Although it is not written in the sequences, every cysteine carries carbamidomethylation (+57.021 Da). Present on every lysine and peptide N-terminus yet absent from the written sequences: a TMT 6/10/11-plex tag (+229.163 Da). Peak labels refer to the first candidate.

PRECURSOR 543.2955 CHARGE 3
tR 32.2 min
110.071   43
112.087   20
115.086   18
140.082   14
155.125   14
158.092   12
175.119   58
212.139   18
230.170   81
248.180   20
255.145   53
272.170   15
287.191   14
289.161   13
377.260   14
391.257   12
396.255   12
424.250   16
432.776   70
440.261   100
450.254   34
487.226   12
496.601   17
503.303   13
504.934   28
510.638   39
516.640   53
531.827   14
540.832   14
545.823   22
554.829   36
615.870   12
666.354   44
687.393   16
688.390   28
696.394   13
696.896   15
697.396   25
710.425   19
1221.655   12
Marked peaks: 175.119 (y1 +R); 272.170 (y2 +P); 440.261 (y4 +PA); 666.354 (y6 +PE); 287.191 (b1 +G); 424.250 (b2 +H); 391.257 (b3++ +K); 158.092 (y1-NH3); 255.145 (y2-NH3); 432.776 (b4-H3PO4++); 545.823 (b6-H3PO4++); 396.255 (a2); 510.638 (precursor-H3PO4+++); 110.071 (imm H); 112.087 (imm R-NH3); 230.170 (intact tag)
Top candidate: GHKT[Phospho]PEPAPR
Posterior probability: 99%
Not ruled out: none
Elemental formula: C63[13C]8H117N18[15N]2O21P
Explained intensity: 56%
Cleavages seen: 7 of 9
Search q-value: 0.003
Source protein: Septin-9 (SEPTIN9, Q9UHD8)
Protein positions: 139-148
Taxon: Homo sapiens
Residues the ladder does not order: P5-E6, P7-A8

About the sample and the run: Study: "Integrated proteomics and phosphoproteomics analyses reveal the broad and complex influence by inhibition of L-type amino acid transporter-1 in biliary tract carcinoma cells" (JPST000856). Sample organism: Homo sapiens. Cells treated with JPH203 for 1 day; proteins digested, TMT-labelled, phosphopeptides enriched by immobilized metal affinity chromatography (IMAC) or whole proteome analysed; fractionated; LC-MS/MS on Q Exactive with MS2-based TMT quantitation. Sample details: strain: HuCCT1; material: biliary tract cancer cells; extract: IMAC phosphopeptide enrichment. Proteolysis: trypsin. For these measurements the instrument was Q Exactive.